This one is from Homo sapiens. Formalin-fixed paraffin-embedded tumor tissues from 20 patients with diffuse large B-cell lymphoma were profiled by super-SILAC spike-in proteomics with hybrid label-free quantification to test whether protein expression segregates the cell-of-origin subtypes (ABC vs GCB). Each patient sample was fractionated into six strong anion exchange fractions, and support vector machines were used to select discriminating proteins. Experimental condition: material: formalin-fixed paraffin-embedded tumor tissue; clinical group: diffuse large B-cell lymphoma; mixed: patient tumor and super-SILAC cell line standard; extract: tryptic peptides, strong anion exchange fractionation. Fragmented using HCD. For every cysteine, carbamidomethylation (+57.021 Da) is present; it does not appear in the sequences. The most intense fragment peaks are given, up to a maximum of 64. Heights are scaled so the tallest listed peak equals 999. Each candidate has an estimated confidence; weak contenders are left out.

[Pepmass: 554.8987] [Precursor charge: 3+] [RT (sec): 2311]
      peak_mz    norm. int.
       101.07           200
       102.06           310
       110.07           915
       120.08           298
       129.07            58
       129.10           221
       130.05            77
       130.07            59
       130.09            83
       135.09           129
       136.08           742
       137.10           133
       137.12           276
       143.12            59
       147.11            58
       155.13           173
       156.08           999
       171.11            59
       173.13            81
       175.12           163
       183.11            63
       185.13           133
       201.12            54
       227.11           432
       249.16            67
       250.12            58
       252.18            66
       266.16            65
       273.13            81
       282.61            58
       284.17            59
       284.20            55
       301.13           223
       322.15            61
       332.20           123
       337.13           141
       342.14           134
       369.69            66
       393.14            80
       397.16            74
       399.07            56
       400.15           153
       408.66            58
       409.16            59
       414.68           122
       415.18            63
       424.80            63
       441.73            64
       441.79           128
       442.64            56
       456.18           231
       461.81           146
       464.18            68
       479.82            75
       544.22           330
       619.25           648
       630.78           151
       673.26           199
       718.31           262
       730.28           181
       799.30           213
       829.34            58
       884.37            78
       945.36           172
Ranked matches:
1) HYNEEGSQVYNDAH, very high
Formula: C70H95N21O27 | Matched intensity: 66% | Bond coverage: 12 of 13 | Organism: Homo sapiens | Precursor neutral mass: 1661.674 Da | Order taken from the database: H1-Y2
Peak assignments: y_1 (156.08) | y_2 (227.11) | y_3 (342.14) | y_4 (456.18) | y_5 (619.25) | y_6 (718.31) | b_2 (301.13) | b_3 (415.18) | b_4 (544.22) | b_5 (673.26) | b_5++ (337.13) | b_6 (730.28) | b_7++ (409.16) | b_8 (945.36) | y_7-NH3 (829.34) | y_7-H2O++ (414.68) | b_3-H2O (397.16) | b_7-H2O (799.30) | b_7-H2O++ (400.15) | b_8-H2O++ (464.18) | a_2 (273.13) | YND internal (393.14) | imm. Q (101.07) | imm. E (102.06) | imm. H (110.07) | imm. Y (136.08)